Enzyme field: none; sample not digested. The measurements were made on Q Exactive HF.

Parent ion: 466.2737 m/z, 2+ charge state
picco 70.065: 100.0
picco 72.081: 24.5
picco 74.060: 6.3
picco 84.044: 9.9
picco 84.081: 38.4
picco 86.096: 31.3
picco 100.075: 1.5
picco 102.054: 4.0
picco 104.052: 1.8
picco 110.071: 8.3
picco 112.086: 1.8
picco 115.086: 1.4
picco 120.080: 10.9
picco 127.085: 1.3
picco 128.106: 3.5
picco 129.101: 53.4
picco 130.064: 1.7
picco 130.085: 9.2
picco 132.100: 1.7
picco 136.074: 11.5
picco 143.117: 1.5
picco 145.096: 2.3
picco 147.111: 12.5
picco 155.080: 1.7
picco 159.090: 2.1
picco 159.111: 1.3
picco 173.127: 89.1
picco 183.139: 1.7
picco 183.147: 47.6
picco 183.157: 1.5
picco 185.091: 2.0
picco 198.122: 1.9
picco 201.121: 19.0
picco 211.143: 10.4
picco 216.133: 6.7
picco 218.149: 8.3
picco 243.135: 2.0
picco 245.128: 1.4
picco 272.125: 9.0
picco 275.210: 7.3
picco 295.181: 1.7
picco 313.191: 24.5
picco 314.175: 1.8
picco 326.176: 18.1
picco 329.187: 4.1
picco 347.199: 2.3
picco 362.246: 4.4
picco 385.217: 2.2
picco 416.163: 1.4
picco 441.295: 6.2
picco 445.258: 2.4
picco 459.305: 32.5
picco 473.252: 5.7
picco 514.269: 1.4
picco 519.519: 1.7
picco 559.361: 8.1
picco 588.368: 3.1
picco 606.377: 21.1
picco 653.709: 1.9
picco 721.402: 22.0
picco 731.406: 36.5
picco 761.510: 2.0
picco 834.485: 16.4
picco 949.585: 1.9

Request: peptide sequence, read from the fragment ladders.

Taking the precursor at m/z 466.2737 with its charge of 2+, we get a neutral mass of 930.533 Da.

y series from the C-terminal end, starting value H2O + H+ (19.018):
y1 147.111: +128.093 = K
y2 275.210: +128.099 = K
y3 362.246: +87.036 = S
y4 459.305: +97.059 = P
y5 606.377: +147.072 = F
y6 721.402: +115.025 = D
y7 834.485: +113.083 = L/I
Difference between MH+ and the last y ion: 97.06 = P

Series: b; read from: N-terminus; start: a proton (1.007):
b2 211.143: +210.136 = a gap that fits L/I + P (order open)
b3 326.176: +115.033 = D
b4 473.252: +147.076 = F

Peptide: PLDFPSKK | calculated mass: 930.517 Da. Caveat: nothing in these steps tells L from I.

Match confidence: 0.99
Ion assignments: 147.111 -> y1, 275.210 -> y2, 362.246 -> y3, 459.305 -> y4, 606.377 -> y5, 721.402 -> y6, 834.485 -> y7, 211.143 -> b2, 326.176 -> b3, 473.252 -> b4, 129.101 -> y1-H2O, 130.085 -> y1-NH3, 441.295 -> y4-H2O, 588.368 -> y5-H2O, 295.181 -> y5-NH3++, 183.147 -> a2, 445.258 -> a4, 185.091 -> internal PS, 245.128 -> internal FP, 313.191 -> internal PSK, 70.065 -> Imm-P, 84.081 -> Imm-K-NH3, 86.096 -> Imm-L/I, 120.080 -> Imm-F